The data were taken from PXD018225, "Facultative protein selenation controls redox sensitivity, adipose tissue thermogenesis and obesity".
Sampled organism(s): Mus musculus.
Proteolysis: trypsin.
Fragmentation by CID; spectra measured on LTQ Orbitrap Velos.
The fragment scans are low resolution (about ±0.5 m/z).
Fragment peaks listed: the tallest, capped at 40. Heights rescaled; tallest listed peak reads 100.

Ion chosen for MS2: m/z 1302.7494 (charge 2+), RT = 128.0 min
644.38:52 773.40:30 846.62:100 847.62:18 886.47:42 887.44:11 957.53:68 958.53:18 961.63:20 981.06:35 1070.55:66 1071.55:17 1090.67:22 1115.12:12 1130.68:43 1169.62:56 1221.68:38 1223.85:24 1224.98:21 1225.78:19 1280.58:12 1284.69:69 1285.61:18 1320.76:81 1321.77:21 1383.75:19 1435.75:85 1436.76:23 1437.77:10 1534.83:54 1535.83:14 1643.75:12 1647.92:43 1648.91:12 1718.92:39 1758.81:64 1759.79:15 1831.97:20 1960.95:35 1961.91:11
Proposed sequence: (+229.16)-DLADELALVDVMEDK(+229.16)LK(+229.16) (0.99)
Formula: C107[13C]12H201N22[15N]3O36S | Calculated monoisotopic mass: 2603.4700 Da | Mass error: +5.5 ppm | Protein: L-lactate dehydrogenase A chain (Ldha, P06151) | Species: Mus musculus | Measured neutral mass: 2603.484 Da | Residues the ladder does not order: L2-D4, K15-L16
Peaks accounted for: [(846.62, "y3"), (1435.75, "y8"), (1320.76, "y7"), (1284.69, "b10"), (957.53, "b7"), (1070.55, "b8"), (1758.81, "b14"), (1169.62, "b9"), (1534.83, "y9"), (644.38, "b4"), (1130.68, "y16^2+"), (1647.92, "y10"), (886.47, "b6"), (1718.92, "y11"), (1221.68, "y6"), (1960.95, "y13"), (981.06, "y13^2+"), (773.40, "b5"), (1436.76, "y8 isotope"), (1090.67, "y5"), (1321.77, "y7 isotope"), (961.63, "y4"), (1831.97, "y12"), (1383.75, "b11"), (958.53, "b7 isotope"), (1285.61, "b10 isotope"), (847.62, "y3 isotope"), (1071.55, "b8 isotope"), (1759.79, "b14 isotope"), (1535.83, "y9 isotope"), (1648.91, "y10 isotope"), (1115.12, "b16^2+"), (1643.75, "b13"), (1961.91, "y13 isotope"), (887.44, "b6 isotope")]